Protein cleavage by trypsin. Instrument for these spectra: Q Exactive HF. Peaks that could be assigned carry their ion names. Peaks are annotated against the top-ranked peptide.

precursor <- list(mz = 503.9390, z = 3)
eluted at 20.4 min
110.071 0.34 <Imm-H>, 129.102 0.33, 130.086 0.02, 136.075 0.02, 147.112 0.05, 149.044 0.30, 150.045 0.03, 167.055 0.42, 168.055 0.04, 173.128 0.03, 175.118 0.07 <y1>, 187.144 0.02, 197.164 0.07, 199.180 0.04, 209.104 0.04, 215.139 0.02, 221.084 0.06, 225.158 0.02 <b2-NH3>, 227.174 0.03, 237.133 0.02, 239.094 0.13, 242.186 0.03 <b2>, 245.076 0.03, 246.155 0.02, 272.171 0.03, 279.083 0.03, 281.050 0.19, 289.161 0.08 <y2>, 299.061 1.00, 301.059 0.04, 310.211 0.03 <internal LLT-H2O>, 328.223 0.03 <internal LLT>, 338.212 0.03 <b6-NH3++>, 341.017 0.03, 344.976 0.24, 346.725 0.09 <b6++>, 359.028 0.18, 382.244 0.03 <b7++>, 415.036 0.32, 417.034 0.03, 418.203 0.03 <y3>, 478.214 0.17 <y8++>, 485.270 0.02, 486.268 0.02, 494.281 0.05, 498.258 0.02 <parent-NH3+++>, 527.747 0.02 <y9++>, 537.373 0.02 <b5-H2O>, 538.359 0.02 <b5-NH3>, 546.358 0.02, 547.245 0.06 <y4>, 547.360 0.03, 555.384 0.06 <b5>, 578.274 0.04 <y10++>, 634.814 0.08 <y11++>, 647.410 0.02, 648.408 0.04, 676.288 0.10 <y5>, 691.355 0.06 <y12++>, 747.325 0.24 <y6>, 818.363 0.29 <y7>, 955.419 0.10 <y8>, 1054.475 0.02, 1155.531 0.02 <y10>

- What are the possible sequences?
  KLLTVHAAEEENR - confident, 99%

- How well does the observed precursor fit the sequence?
  m/z (calc) = 503.9388; error = +0.3 ppm.

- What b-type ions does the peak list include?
  b2, b5, b6 and b7.

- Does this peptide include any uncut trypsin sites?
  n = 1; after K1.

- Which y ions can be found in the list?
  y1, y2, y3, y4, y5, y6, y7, y8, y9, y10, y11 and y12.